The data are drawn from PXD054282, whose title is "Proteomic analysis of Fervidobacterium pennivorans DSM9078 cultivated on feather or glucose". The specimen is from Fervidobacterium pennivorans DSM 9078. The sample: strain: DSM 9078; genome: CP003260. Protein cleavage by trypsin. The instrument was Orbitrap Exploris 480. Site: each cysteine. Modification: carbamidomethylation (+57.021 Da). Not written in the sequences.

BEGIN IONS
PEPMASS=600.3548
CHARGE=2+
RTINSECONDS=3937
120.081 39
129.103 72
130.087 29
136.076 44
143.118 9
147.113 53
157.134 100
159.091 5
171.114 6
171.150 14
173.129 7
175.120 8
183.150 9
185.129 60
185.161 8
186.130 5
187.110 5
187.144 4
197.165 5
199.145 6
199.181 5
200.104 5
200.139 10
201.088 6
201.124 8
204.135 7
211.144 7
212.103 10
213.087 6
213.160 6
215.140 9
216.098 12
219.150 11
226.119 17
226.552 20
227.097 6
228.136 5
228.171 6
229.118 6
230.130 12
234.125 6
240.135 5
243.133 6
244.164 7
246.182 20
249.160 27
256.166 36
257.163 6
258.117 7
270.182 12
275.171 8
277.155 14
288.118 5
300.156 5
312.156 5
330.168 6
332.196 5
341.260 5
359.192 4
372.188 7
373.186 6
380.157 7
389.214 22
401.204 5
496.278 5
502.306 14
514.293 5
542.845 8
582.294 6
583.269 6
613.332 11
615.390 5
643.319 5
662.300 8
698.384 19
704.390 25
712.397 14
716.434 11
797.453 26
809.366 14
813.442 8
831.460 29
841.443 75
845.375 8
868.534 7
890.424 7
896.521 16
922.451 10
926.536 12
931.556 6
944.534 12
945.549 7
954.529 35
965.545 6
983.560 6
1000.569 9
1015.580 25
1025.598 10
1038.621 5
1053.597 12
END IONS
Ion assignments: y1-H2O 129.103; y1-NH3 130.087; y1 147.113; a2 157.134; b2 185.129; b2 isotope 186.130; a3 228.171; b3 256.166; y2-H2O 257.163; y2 275.171; internal-AID 300.156; internal-IDT-H2O 312.156; internal-IDT 330.168; y3-NH3 372.188; y3 389.214; internal-AIDT 401.204; y4 502.306; y5 615.390; y6 716.434; y7-H2O 813.442; y7 831.460; y8-H2O 926.536; y8 944.534; y9 1015.580; a10 1025.598; b10 1053.597
Leading candidate: AIAIDTIINQK
Match confidence: firm, 99%
Modifications: none
Calculated monoisotopic mass: 1198.6921 Da
Matched intensity: 41%
Bonds covered: 9 of 10
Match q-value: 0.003
Source protein: ATP synthase subunit alpha (atpA, H9UB87)
Residues: 178-188
Taxon: Fervidobacterium pennivorans
Observed mass: 1198.695 Da
Residues whose order the peaks leave open: A1-I2